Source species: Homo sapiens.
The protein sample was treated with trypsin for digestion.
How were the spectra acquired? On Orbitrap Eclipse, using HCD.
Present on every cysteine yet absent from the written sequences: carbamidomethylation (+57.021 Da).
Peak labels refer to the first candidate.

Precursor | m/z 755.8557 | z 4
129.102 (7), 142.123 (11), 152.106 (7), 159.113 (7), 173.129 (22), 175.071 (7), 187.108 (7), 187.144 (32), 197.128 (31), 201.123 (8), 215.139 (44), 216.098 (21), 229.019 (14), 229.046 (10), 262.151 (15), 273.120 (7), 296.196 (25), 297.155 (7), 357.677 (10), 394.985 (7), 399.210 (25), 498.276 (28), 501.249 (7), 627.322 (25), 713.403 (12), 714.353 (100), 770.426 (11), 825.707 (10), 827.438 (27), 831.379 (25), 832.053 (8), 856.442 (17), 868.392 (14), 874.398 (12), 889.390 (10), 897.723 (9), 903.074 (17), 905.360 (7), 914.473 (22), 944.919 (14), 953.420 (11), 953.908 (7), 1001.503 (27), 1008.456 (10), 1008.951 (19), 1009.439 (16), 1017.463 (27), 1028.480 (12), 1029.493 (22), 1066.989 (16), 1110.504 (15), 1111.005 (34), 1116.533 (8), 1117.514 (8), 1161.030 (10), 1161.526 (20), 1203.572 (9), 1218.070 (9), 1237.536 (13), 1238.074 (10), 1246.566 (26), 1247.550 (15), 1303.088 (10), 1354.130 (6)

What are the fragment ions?
y2 = 262.15 | y3 = 399.21 | y4 = 498.28 | y5 = 627.32 | y6 = 714.35 | y6^2 = 357.68 | y7 = 827.44 | y8 = 914.47 | y9 = 1001.50 | y9^2 = 501.25 | y10 = 1116.53 | y11 = 1203.57 | y16^2 = 889.39 | y17^2 = 953.42 | y18^2 = 1017.46 | y19^2 = 1066.99 | y20^2 = 1110.50 | y21^2 = 1161.03 | y22^2 = 1218.07 | y23^2 = 1246.57 | y23^3 = 831.38 | y25^2 = 1354.13 | y25^3 = 903.07 | b2 = 215.14 | y17-NH3^2 = 944.92 | y18-H2O^2 = 1008.46 | y18-NH3^2 = 1008.95 | y23-H2O^2 = 1237.54 | b2-H2O = 197.13 | b3-H2O = 296.20 | b25-NH3^2 = 1303.09 | a2 = 187.14 | int. VS-CO = 159.11 | int. TV-CO = 173.13 | int. SS = 175.07 | int. VS = 187.11 | int. TV = 201.12 | int. SQ = 216.10 | int. SQG = 273.12 | y20^2 isotope = 1111.01 | y21^2 isotope = 1161.53

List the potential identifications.
1. LTVSQGNTSVQQDKSDESDSSLSEVHSR	almost certain, 99%

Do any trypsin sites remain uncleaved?
Missed sites: 1, after K14.

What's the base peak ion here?
m/z 714.353 is labelled y6, which refers to the last 6 residues (SEVHSR), charge 1+.

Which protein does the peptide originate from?
Isoform 4 of Kinesin-like protein KIF21A (KIF21A, Q7Z4S6-4), residues 1290 to 1317.

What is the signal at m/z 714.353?
The signal at m/z 714.353 is annotated y6: the last 6 residues (SEVHSR), charge 1+.